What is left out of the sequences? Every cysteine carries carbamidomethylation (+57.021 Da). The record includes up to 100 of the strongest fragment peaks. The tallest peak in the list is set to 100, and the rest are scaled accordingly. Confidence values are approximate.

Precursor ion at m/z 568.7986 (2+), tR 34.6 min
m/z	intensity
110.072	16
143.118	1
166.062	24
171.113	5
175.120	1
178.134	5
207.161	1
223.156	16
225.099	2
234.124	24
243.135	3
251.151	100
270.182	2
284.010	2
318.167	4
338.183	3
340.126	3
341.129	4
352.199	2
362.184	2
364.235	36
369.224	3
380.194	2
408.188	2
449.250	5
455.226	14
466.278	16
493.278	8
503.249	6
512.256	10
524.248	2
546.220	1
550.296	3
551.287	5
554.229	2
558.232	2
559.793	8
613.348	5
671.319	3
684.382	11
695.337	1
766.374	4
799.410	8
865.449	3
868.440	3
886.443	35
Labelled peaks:
ion	m/z
y1	175.120
y3	369.224
y4	466.278
y5	613.348
y6	684.382
y7	799.410
y8	886.443
y9^2	512.256
b2	251.151
b3	338.183
b5	524.248
b6	671.319
y3-NH3	352.199
y4-NH3	449.250
y8-H2O	868.440
y9-H2O^2	503.249
a2	223.156
precursor-H2O^2	559.793
int HS	225.099
int HSD	340.126
immonium H	110.072
Peptide call: LHSDAFPPPR, very strong
Elemental formula: C52H77N15O14
Intensity explained: 62%
Cleavages seen: 8 of 9
Protein's organism: Homo sapiens
Neutral mass: 1135.583 Da
Residues the ladder does not order: none

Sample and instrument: Organism: Homo sapiens. Fragmentation | HCD.